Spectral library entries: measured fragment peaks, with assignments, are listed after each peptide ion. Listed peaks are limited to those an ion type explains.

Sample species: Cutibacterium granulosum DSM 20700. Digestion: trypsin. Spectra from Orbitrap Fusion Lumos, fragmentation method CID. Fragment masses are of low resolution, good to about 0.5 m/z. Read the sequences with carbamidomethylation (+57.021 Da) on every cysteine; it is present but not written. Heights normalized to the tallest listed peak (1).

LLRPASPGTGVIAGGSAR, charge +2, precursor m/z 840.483
- 1507.08 0.060 (b17+ 13C)
- 1505.96 0.133 (b17+)
- 1436.83 0.046 (y16-NH3+)
- 1298.82 0.521 (y15+ 13C)
- 1297.79 1.000 (y15+)
- 1280.68 0.055 (y15-NH3+)
- 1234.80 0.055 (b13+ 13C)
- 1233.80 0.209 (b13+)
- 1205.90 0.062 (a13+)
- 1162.83 0.133 (b12+)
- 1130.75 0.097 (y13+ 13C)
- 1129.79 0.147 (y13+)
- 1050.76 0.042 (b11+ 13C)
- 1049.65 0.108 (b11+)
- 1043.63 0.207 (y12+ 13C)
- 1042.67 0.468 (y12+)
- 1025.62 0.064 (y12-NH3+)
- 1021.72 0.056 (a11+)
- 946.55 0.037 (y11+ 13C)
- 945.64 0.052 (y11+)
- 893.49 0.045 (b9+)
- 888.61 0.069 (y10+)
- 831.89 0.393 (p-H2O++)
- 788.46 0.037 (y9+ 13C)
- 787.49 0.099 (y9+)
- 727.47 0.036 (y16++)
- 638.40 0.151 (b6+)
- 631.33 0.060 (y7+)
- 620.34 0.097 (b6-H2O+)
- 551.30 0.046 (b5+)
- 518.32 0.112 (y6+)
- 447.29 0.057 (y5+)
- 390.26 0.040 (y4+)
- 383.32 0.431 (b3+)
- 366.24 0.052 (b3-NH3+)
- 355.28 0.073 (a3+)
P(correct): 0.99